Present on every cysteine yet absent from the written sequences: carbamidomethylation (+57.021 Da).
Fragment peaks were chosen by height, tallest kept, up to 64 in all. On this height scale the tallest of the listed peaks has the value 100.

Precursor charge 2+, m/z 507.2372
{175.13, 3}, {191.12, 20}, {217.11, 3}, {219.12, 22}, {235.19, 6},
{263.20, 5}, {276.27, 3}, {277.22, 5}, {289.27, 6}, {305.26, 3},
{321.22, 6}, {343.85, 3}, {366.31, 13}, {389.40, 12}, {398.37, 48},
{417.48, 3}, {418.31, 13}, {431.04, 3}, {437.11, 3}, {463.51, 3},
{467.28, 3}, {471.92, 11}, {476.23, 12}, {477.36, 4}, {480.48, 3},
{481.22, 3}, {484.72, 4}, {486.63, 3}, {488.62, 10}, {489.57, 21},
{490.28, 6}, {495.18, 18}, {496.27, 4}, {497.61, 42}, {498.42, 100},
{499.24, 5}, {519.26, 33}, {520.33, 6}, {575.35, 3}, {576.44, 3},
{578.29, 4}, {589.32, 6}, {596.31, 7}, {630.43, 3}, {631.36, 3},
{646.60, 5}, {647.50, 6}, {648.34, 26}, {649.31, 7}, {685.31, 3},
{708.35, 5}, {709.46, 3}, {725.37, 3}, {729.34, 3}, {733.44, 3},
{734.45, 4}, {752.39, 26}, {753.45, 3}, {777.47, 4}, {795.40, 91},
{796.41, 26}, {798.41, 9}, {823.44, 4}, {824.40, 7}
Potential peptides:
1) AFFETENR (prob. 99%)
Modifications: none; Theoretical neutral mass: 1012.4614 Da; Explained intensity: 65%; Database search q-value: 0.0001
Ions assigned: {"175.13": "y1", "289.27": "y2", "418.31": "y3", "519.26": "y4", "648.34": "y5", "795.40": "y6", "398.37": "y6++", "471.92": "y7++", "219.12": "b2", "366.31": "b3", "495.18": "b4", "596.31": "b5", "725.37": "b6", "777.47": "y6-H2O", "389.40": "y6-H2O++", "578.29": "b5-H2O", "191.12": "a2", "467.28": "a4", "498.42": "parent-H2O++", "496.27": "b4 M+1", "520.33": "y4 M+1", "649.31": "y5 M+1", "796.41": "y6 M+1"}

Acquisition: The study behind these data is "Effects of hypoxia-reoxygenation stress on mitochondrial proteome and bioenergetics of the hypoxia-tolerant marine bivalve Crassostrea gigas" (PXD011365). The sample comes from Magallana gigas. Protease for the digest: trypsin. The fragments were produced by CID. Fragment tolerance: 0.5 m/z.